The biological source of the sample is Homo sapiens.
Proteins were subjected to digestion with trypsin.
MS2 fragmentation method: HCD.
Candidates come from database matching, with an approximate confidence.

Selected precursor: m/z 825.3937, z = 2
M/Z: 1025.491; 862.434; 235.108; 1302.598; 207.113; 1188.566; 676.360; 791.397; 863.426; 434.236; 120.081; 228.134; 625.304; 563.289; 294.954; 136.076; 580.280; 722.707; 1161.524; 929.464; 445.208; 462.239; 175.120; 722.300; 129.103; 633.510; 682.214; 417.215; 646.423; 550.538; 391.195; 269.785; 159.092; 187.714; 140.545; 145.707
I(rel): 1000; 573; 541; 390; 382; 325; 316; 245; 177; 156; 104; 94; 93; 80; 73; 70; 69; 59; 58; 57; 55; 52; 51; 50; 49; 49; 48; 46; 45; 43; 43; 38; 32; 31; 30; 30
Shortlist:
1. SFLNYYADLETSAR: 0.99
Modifications: none; Molecular formula: C74H108N18O25; Calculated monoisotopic mass: 1648.7733 Da; Share of listed intensity explained: 82%; From protein: Amyloid beta precursor protein binding family B member 2 (APBB2, Q92870); Protein positions: 160-173; Measured neutral mass: 1648.773 Da; Residues whose order the peaks leave open: S1-F2, T11-A13
Ion assignments:
120.081	F immonium
136.076	Y immonium
175.120	y1
207.113	a2
228.134	int. LN
235.108	b2
417.215	y4-NH3
434.236	y4
445.208	b4-NH3
462.239	b4
563.289	y5
625.304	b5
676.360	y6
791.397	y7
862.434	y8
1025.491	y9
1188.566	y10
1302.598	y11